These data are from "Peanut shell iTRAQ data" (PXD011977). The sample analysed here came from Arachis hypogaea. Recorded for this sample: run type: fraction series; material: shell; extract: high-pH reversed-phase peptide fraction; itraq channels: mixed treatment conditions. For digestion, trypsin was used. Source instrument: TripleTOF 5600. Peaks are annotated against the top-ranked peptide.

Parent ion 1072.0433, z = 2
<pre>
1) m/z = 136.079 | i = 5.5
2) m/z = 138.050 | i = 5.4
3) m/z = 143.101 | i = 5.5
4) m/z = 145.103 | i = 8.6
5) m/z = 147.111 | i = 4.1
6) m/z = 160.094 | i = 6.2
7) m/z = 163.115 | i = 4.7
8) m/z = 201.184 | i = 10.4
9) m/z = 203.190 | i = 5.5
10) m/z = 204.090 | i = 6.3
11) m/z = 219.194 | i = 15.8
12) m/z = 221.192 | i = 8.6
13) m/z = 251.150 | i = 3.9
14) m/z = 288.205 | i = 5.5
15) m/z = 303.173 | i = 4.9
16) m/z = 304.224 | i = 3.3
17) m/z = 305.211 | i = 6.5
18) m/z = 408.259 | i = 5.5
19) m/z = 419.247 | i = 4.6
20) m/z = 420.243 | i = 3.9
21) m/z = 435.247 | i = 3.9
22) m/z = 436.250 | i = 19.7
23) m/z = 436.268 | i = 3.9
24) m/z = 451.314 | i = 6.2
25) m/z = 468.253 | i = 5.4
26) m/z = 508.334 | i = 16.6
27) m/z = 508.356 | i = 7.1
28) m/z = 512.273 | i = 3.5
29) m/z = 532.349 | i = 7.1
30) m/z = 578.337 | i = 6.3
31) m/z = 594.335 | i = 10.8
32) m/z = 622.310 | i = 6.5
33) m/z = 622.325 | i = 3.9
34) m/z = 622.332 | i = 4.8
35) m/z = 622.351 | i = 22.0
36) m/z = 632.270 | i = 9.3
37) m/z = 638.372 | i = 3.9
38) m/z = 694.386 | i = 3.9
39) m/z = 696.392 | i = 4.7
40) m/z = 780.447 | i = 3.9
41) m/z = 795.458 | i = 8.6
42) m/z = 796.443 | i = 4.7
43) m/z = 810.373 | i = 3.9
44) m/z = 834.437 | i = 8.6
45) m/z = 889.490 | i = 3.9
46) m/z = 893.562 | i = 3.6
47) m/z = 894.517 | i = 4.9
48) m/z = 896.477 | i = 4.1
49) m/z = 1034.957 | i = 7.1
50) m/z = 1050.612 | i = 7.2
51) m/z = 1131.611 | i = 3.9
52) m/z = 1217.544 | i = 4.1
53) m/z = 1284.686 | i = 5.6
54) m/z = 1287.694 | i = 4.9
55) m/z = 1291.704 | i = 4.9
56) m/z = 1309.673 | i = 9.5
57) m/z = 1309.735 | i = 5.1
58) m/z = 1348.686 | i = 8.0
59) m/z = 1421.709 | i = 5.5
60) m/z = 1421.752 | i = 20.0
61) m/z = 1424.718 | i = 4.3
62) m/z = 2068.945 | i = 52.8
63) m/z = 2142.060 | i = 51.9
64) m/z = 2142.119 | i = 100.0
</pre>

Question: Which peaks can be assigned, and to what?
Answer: 451.31: y1+ +K[iTRAQ8plex], 508.33: y2+ +G, 795.46: y5+ +TAD, 894.52: y6+ +V, 1424.72: y11+, 436.25: b1+ +[iTRAQ8plex]-M, 622.33: b2+ +W, 1348.69: b9+, 1291.70: y10-H2O+, 408.26: a1+, 594.34: a2+, 305.21: cleaved tag

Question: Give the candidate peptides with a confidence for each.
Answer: [iTRAQ8plex]-MWPDGWTAVTADGK[iTRAQ8plex], probability 0.99

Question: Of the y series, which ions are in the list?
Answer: y1, y2, y5, y6 and y11.

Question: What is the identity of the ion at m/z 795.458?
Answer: The m/z 795.458 peak is y5+, meaning the last 5 residues (TADGK), charge 1+.

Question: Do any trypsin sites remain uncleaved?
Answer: No missed sites.

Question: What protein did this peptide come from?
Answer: Methionine aminopeptidase (Ahy_A02g005431, A0A445E755), residues 354 to 367 (not unique: other genes encoding it, 1).